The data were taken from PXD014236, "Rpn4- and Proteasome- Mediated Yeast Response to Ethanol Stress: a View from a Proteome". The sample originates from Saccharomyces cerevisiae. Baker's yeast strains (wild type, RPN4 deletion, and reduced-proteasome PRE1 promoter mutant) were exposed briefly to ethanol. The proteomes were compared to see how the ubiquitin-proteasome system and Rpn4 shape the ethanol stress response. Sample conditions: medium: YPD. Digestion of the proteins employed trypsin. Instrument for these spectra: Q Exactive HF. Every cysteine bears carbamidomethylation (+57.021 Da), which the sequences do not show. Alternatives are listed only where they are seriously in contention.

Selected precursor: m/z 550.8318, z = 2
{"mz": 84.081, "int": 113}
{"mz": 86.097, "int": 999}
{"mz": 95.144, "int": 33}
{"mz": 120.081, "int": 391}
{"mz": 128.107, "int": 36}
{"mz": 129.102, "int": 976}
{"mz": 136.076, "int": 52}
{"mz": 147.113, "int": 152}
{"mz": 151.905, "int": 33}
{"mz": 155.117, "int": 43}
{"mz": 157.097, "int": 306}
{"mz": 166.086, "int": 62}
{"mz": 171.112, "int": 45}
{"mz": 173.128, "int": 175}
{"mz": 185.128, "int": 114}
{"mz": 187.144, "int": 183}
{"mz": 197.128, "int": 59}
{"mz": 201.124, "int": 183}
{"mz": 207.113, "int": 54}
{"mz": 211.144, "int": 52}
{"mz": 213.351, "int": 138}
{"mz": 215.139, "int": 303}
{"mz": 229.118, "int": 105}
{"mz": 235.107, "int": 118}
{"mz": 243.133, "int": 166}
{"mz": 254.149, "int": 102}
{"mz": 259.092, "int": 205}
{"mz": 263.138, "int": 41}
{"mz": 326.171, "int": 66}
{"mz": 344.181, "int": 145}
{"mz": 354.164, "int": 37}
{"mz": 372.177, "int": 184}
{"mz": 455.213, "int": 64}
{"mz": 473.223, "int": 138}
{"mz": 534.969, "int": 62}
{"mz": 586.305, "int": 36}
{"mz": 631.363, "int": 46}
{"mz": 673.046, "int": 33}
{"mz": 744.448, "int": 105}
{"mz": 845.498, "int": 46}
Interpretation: GVVTLEEILK
Assignment confidence: firm, 99%
Molecular formula: C50H89N11O16; Theoretical neutral mass: 1099.6489 Da; Error: +0.2 ppm; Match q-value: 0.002; Neutral mass: 1099.649 Da; Order not shown by the fragments: G1-V2, E6-L9
Fragment matches:
ion	m/z
y1 +K	147.113
y5	631.363
y6 +L	744.448
y7 +T	845.498
b2 +GV	157.097
a2	129.102
int. VT-28	173.128
int. TL-28	187.144
int. TL-18	197.128
int. VT	201.124
int. TL	215.139
int. LE	243.133
int. EE	259.092
int. TLE-18	326.171
int. TLE	344.181
int. LEE-18	354.164
int. LEE	372.177
int. TLEE	473.223
immonium K-17	84.081
immonium L/I	86.097